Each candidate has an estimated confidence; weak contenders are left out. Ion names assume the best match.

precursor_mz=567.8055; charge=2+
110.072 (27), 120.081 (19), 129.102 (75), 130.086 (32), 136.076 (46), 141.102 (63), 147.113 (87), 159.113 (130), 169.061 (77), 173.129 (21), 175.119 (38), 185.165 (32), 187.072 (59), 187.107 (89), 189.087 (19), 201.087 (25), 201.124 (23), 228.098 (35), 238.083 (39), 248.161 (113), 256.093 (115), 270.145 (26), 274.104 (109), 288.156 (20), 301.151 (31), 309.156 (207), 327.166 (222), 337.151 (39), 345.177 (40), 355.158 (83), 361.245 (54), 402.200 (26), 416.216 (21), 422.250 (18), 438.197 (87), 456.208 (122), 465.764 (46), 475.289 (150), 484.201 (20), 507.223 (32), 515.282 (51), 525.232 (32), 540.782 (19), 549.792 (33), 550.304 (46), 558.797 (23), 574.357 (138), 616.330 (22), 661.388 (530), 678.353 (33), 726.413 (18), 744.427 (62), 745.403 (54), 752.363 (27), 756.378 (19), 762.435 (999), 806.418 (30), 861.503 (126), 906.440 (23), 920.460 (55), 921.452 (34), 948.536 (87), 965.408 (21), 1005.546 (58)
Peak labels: y1 (147.113) | y2 (248.161) | y3 (361.245) | y4 (475.289) | y5 (574.357) | y6 (661.388) | y7 (762.435) | y8 (861.503) | y9 (948.536) | b2 (187.072) | b3 (274.104) | y1-H2O (129.102) | y1-NH3 (130.086) | y7-H2O (744.427) | y7-NH3 (745.403) | y8-H2O++ (422.250) | y9-H2O++ (465.764) | b2-H2O (169.061) | b3-H2O (256.093) | b4-H2O (355.158) | b5-H2O (456.208) | precursor-H2O++ (558.797) | int(SV-CO) (159.113) | int(VT-CO) (173.129) | int(SV) (187.107) | int(TS) (189.087) | int(VT) (201.124) | int(SVT-H2O) (270.145) | int(SVT) (288.156) | int(SVN) (301.151) | int(GSVT) (345.177) | int(TSVN) (402.200)
Peptide call: EGSVTSVNLTK
Confidence: 0.99
Theoretical neutral mass: 1133.5928 Da; Intensity explained: 71%; Cleavages seen: 9 of 10; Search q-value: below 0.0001; Source protein: Aminoacylase-1 (ACY1, Q03154); Taxon: Homo sapiens; Order taken from the database: E1-G2

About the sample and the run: The biological material was derived from Homo sapiens. Conditions of this sample: material: colon biopsy tissue; clinical group: severe ulcerative colitis; treatment: none (no infliximab history). Protease for the digest: trypsin. Data were collected with HCD fragmentation on Orbitrap Exploris 480.